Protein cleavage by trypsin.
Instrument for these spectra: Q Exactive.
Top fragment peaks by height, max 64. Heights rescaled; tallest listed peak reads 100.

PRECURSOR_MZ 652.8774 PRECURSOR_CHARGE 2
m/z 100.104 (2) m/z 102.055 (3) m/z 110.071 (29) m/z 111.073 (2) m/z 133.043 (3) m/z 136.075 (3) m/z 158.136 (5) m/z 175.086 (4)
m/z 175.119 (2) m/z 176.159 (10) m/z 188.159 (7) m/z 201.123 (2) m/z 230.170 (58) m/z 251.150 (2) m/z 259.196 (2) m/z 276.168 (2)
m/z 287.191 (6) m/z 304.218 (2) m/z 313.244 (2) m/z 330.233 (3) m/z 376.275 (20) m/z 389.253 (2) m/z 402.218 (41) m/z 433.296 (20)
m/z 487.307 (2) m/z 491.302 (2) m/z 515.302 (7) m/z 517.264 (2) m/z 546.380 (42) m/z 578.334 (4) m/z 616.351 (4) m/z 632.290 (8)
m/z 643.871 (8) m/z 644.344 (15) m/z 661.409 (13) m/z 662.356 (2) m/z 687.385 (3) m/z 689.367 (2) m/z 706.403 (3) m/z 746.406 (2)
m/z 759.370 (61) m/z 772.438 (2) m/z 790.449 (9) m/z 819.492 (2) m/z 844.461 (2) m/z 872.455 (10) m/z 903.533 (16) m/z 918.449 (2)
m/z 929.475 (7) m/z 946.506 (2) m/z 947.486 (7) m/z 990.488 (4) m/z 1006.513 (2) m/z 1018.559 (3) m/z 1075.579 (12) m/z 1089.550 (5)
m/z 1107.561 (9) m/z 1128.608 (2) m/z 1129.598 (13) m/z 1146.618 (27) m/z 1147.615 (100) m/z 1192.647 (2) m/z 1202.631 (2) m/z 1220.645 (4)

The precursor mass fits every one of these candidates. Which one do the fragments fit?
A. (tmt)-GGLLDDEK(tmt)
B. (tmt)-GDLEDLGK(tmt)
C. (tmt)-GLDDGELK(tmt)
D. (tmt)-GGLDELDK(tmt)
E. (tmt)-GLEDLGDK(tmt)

B fits best. Matched b and y ions: 4 for A, 14 for B, 6 for C, 5 for D and 7 for E.

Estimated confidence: 99%
Ions assigned: 102.055 -> E immonium | 230.170 -> whole tag | 259.196 -> a1 | 287.191 -> b1 | 376.275 -> y1 | 402.218 -> b2 | 433.296 -> y2 | 487.307 -> a3 | 515.302 -> b3 | 546.380 -> y3 | 616.351 -> a4 | 643.871 -> precursor-18^2+ | 644.344 -> b4 | 661.409 -> y4 | 759.370 -> b5 | 772.438 -> y5-18 | 790.449 -> y5 | 844.461 -> a6 | 872.455 -> b6 | 903.533 -> y6 | 929.475 -> b7 | 1018.559 -> y7